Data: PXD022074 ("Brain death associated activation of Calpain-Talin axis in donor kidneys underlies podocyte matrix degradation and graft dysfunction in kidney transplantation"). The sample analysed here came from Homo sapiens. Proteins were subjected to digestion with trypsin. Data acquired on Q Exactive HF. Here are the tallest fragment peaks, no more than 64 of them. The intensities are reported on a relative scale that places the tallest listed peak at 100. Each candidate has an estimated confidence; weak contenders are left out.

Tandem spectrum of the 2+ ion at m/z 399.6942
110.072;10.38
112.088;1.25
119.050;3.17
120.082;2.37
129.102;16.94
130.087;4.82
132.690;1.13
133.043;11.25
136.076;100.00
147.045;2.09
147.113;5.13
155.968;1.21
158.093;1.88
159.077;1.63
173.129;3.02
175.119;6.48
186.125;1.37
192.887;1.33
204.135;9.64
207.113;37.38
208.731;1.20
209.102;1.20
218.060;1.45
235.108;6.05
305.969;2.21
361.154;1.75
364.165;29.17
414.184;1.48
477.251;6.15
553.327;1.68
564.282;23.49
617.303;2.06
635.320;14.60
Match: YASLC(+57.02)GK [99%]
Error: -0.4 ppm
Intensity explained: 87%
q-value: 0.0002
Protein: Serine/threonine-protein kinase mTOR (MTOR, P42345)
Measured neutral mass: 797.374 Da
Stretches of unproven order: none
Fragment matches: 129.102 y1-H2O | 130.087 y1-NH3 | 133.043 Imm-C(cam) | 136.076 Imm-Y | 147.113 y1 | 159.077 internal-AS | 186.125 y2-H2O | 204.135 y2 | 207.113 a2 | 218.060 internal-C(+57.02)G | 235.108 b2 | 361.154 internal-SLC(+57.02) | 364.165 y3 | 477.251 y4 | 564.282 y5 | 617.303 y6-H2O | 635.320 y6